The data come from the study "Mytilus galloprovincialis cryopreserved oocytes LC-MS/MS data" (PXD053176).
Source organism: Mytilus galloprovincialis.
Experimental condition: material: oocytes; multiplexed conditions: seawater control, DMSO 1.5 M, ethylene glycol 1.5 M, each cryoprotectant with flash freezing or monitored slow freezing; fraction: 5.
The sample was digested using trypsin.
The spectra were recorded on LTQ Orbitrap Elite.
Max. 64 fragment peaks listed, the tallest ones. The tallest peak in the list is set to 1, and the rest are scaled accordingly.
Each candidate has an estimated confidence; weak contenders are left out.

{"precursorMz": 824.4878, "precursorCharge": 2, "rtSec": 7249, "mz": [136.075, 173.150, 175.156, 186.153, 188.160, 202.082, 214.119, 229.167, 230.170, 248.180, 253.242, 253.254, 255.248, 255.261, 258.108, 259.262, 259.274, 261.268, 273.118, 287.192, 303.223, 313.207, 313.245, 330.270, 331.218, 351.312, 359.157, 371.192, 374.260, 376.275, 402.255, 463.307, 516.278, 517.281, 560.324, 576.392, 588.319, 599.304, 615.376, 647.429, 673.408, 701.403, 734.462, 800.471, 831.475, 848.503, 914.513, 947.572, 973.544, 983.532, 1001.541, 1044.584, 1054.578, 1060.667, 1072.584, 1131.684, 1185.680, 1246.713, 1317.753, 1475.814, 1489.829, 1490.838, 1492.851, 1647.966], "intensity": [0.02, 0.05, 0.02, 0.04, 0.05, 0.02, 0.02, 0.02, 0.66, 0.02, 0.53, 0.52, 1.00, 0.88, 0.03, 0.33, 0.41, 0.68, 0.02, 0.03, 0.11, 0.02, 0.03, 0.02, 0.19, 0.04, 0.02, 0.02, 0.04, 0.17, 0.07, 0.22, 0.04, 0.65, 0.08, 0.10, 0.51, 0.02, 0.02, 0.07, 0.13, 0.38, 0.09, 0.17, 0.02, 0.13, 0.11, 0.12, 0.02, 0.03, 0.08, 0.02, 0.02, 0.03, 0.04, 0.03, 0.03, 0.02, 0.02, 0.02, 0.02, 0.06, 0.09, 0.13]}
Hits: {"[TMT6plex]-TADAIVNSALSK[TMT6plex]": "high, 99%"}
PTMs: a TMT 6/10/11-plex tag on the N-terminus and a TMT 6/10/11-plex tag on K12 | Formula: C66[13C]8H128N16[15N]2O23 | Theoretical neutral mass: 1646.9609 Da | Backbone bonds with an ion: 11 of 11 | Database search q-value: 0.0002 | Species: Mytilus galloprovincialis | Order not fixed by the main ion series: none
Annotated peaks: 230.170 -> cleaved tag; 258.108 -> internal ADA; 273.118 -> internal NSA; 303.223 -> a1; 331.218 -> b1; 371.192 -> internal ADAI; 374.260 -> a2; 376.275 -> y1; 402.255 -> b2; 463.307 -> y2; 517.281 -> b3; 560.324 -> a4; 576.392 -> y3; 588.319 -> b4; 647.429 -> y4; 673.408 -> a5; 701.403 -> b5; 734.462 -> y5; 800.471 -> b6; 831.475 -> y6-NH3; 848.503 -> y6; 914.513 -> b7; 947.572 -> y7; 973.544 -> a8; 983.532 -> b8-H2O; 1001.541 -> b8; 1044.584 -> a9; 1054.578 -> b9-H2O; 1072.584 -> b9; 1131.684 -> y9; 1246.713 -> y10; 1317.753 -> y11; 1647.966 -> prec